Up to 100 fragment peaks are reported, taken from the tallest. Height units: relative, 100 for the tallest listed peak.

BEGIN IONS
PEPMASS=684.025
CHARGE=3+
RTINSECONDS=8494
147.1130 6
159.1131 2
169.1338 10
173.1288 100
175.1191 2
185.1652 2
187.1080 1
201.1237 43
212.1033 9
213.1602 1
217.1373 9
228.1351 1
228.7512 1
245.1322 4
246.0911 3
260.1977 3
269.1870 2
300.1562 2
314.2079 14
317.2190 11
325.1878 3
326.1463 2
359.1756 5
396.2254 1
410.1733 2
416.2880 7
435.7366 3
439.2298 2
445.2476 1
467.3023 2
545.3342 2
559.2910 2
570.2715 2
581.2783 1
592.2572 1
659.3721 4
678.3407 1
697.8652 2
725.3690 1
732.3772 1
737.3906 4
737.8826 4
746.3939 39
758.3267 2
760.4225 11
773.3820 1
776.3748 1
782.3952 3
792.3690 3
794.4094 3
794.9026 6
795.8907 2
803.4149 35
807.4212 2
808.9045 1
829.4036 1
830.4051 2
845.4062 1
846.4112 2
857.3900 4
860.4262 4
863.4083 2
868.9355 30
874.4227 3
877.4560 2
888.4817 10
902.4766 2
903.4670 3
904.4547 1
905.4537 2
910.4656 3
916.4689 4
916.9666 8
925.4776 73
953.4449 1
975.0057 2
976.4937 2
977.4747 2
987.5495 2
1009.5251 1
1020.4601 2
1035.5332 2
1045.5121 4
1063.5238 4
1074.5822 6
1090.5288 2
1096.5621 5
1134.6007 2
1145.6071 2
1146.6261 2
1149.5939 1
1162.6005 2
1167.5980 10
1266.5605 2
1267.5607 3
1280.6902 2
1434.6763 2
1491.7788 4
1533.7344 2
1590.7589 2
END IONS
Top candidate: no confident match
Measured neutral mass: 2049.053 Da

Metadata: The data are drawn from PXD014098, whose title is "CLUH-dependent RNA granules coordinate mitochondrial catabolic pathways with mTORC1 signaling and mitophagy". Sample origin: Mus musculus. The study asks how the mRNA-binding protein CLUH organises mitochondrial metabolism in liver cells in response to nutrients. Label-free proteomics compared primary hepatocytes from liver-specific Cluh knockout mice and wild-type littermates, under basal glucose-rich medium and after 2 h of HBSS starvation. Protein digestion was performed with trypsin. Instrument = Q Exactive; fragmentation = HCD.